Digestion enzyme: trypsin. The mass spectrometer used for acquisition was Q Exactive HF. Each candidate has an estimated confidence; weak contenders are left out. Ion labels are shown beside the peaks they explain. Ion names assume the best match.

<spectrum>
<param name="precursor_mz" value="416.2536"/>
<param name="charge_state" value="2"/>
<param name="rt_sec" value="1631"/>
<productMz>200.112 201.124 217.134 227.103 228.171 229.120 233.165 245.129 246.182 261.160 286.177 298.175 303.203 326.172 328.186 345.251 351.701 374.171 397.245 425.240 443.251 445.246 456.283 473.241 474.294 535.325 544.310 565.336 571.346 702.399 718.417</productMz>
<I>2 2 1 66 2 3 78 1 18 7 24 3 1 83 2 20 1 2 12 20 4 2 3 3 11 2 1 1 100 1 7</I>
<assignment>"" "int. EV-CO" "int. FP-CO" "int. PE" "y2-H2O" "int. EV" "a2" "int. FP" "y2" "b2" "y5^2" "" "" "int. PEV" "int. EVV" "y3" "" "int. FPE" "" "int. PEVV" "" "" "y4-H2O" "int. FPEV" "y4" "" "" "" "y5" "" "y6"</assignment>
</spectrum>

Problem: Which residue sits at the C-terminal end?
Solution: It is lysine (K).

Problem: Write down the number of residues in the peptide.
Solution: A total of 7 residues.

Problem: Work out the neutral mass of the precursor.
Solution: That works out to 830.493 Da: (m/z − 1.00728) × 2.

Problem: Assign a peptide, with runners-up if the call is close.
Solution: LFPEVVK (prob. 99%)

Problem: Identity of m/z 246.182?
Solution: The peak at m/z 246.182 comes from y2, that is, the last 2 residues (VK), charge 1+.

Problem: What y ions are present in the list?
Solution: y2, y3, y4, y5 and y6.

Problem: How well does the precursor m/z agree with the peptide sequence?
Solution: By calculation the m/z is 416.2524, which means an error of +3.0 ppm.

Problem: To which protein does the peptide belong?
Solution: Alaserpin isoform X2 (LOC113511617, A0A6J1WJX6), residues 38 to 44; it is shared, with other genes numbering 1.